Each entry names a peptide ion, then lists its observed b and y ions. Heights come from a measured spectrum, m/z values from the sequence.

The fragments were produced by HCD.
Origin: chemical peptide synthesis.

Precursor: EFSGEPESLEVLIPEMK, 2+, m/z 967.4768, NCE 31
147.1128, 3 = y1+
277.1183, 7 = b2+
278.1533, 24 = y2+
364.1503, 2 = b3+
407.1959, 3 = y3+
421.1718, 4 = b4+
504.2487, 100 = y4+
550.2144, 4 = b5+
617.3327, 14 = y5+
692.8732, 6 = y12++
730.4167, 9 = y6+
829.4852, 5 = y7+
958.5278, 6 = y8+
976.4258, 1 = b9+
1071.6118, 3 = y9+
1105.4684, 1 = b10+
1158.6439, 7 = y10+
1204.5369, 1 = b11+
1287.6865, 2 = y11+
1317.6208, 1 = b12+
1384.7393, 20 = y12+
1430.7050, 1 = b13+
1570.8033, 1 = y14+

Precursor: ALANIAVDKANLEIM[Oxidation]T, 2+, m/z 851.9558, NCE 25
185.1284, 16 = b2+
256.1656, 10 = b3+
267.1009, 100 = y2+
370.2085, 40 = b4+
380.1850, 45 = y3+
483.2926, 36 = b5+
509.2276, 7 = y4+
541.3036, 4 = b11++
554.3297, 14 = b6+
597.8457, 5 = b12++
622.3116, 5 = y5+
653.3981, 11 = b7+
662.3670, 24 = b13++
718.9090, 9 = b14++
736.3546, 4 = y6+
768.4250, 5 = b8+
792.4267, 9 = b15++
807.3917, 2 = y7+
816.4373, 1 = y15++
896.5200, 2 = b9+
935.4866, 4 = y8+
967.5571, 7 = b10+
1050.5135, 15 = y9+
1081.6000, 8 = b11+
1149.5820, 15 = y10+
1194.6841, 13 = b12+
1220.6191, 33 = y11+
1323.7267, 22 = b13+
1333.7031, 4 = y12+
1436.8108, 23 = b14+
1447.7461, 2 = y13+
1518.7832, 2 = y14+

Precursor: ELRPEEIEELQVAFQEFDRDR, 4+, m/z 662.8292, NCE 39
175.1190, 55 = y1+
223.6271, 8 = y3++
243.1339, 8 = b2+
290.1459, 8 = y2+
354.6748, 5 = y5++
377.6901, 2 = b6++
399.2350, 17 = b3+
419.1961, 4 = y6++
434.2322, 4 = b7++
446.2470, 17 = y3+
483.2254, 11 = y7++
496.2878, 3 = b4+
498.7535, 6 = b8++
556.7596, 28 = y8++
561.2739, 2 = y4+
563.2748, 5 = b9++
592.2782, 73 = y9++
625.3304, 23 = b5+
641.8124, 72 = y10++
705.8417, 58 = y11++
718.3430, 1 = y17+++
754.3730, 100 = b6+
762.3837, 29 = y12++
802.7277, 2 = y19+++
826.9050, 20 = y13++
837.3849, 2 = y6+
867.4570, 32 = b7+
891.4263, 15 = y14++
947.9683, 1 = y15++
965.4435, 2 = y7+
996.4996, 36 = b8+
1012.4896, 1 = y16++
1112.5120, 1 = y8+
1125.5422, 44 = b9+
1183.5491, 2 = y9+
1238.6263, 7 = b10+
1366.6849, 3 = b11+

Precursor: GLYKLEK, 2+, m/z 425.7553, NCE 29
147.1128, 29 = y1+
171.1128, 21 = b2+
276.1554, 13 = y2+
334.1761, 4 = b3+
340.7025, 31 = y5++
389.2395, 41 = y3+
397.2445, 13 = y6++
462.2711, 3 = b4+
517.3344, 35 = y4+
575.3552, 9 = b5+
680.3978, 100 = y5+
704.3978, 9 = b6+

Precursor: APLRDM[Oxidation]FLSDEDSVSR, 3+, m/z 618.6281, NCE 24
169.0972, 5 = b2+
175.1190, 7 = y1+
262.1510, 7 = y2+
350.6760, 5 = b6++
361.2194, 7 = y3+
404.1776, 2 = y7++
424.2102, 27 = b7++
447.6936, 10 = y8++
448.2514, 17 = y4+
480.7522, 32 = b8++
504.2356, 2 = y9++
524.2682, 10 = b9++
563.2784, 37 = y5+
581.7817, 15 = b10++
646.3030, 7 = b11++
692.3210, 27 = y6+
700.3447, 7 = b6+
703.8165, 7 = b12++
786.8516, 2 = y13++
807.3479, 32 = y7+
843.3936, 15 = y14++
847.4131, 29 = b7+
891.9200, 5 = y15++
894.3799, 100 = y8+
960.4971, 15 = b8+
1007.4640, 7 = y9+
1047.5292, 5 = b9+

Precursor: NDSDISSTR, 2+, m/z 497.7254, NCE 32
175.1190, 10 = y1+
230.0771, 49 = b2+
276.1666, 5 = y2+
282.1610, 1 = y5++
317.1092, 6 = b3+
363.1987, 21 = y3+
432.1361, 12 = b4+
450.2307, 100 = y4+
563.3148, 62 = y5+
678.3417, 48 = y6+
765.3737, 86 = y7+
880.4007, 19 = y8+

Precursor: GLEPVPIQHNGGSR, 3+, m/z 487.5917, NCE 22
171.1128, 23 = b2+
300.1554, 10 = b3+
314.1515, 1 = y6++
378.1808, 1 = y7++
434.7228, 1 = y8++
483.2492, 90 = y9++
490.2368, 1 = y5+
532.7834, 5 = y10++
581.3098, 100 = y11++
627.2958, 2 = y6+
645.8311, 13 = y12++
755.3543, 2 = y7+
965.4911, 7 = y9+

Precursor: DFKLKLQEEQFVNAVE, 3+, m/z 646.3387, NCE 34
148.0604, 100 = y1+
247.1288, 42 = y2+
263.1026, 11 = b2+
318.1660, 1 = y3+
391.1976, 11 = b3+
501.7846, 2 = b8++
504.2816, 25 = b4+
566.3058, 8 = b9++
630.3351, 54 = b10++
632.3766, 9 = b5+
703.8694, 63 = b11++
717.3672, 2 = y12++
753.4036, 21 = b12++
773.9092, 2 = y13++
810.4250, 23 = b13++
837.9567, 3 = y14++
845.9436, 17 = b14++
873.5193, 7 = b7+
1002.5618, 6 = b8+
1131.6045, 5 = b9+
1259.6631, 5 = b10+

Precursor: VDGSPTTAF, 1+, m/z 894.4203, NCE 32
166.0863, 7 = y1+
215.1026, 13 = b2+
237.1234, 10 = y2+
272.1241, 10 = b3+
338.1711, 15 = y3+
359.1561, 16 = b4+
536.2715, 100 = y5+
557.2566, 9 = b6+
729.3414, 9 = b8+

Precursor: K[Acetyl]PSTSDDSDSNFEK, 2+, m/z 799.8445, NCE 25
147.1128, 16 = y1+
268.1656, 51 = b2+
276.1554, 13 = y2+
355.1976, 23 = b3+
423.2238, 12 = y3+
456.2453, 11 = b4+
531.7147, 3 = b10++
543.2773, 9 = b5+
624.2988, 28 = y5+
658.3043, 12 = b6+
662.2704, 6 = b12++
666.2653, 8 = y12++
714.7917, 100 = y13++
773.3312, 15 = b7+
826.3577, 19 = y7+
941.3847, 17 = y8+
975.3901, 22 = b9+
1056.4116, 19 = y9+
1143.4436, 43 = y10+
1176.4651, 12 = b11+
1244.4913, 26 = y11+
1323.5336, 10 = b12+
1331.5233, 63 = y12+
1428.5762, 37 = y13+
1452.5762, 14 = b13+

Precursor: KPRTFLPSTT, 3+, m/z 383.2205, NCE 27
120.0655, 100 = y1+
221.1132, 7 = y2+
315.6897, 4 = b5++
372.2318, 49 = b6++
420.7581, 32 = b7++
464.2742, 30 = b8++
514.7980, 10 = b9++
630.3722, 5 = b5+
743.4563, 62 = b6+
927.5411, 6 = b8+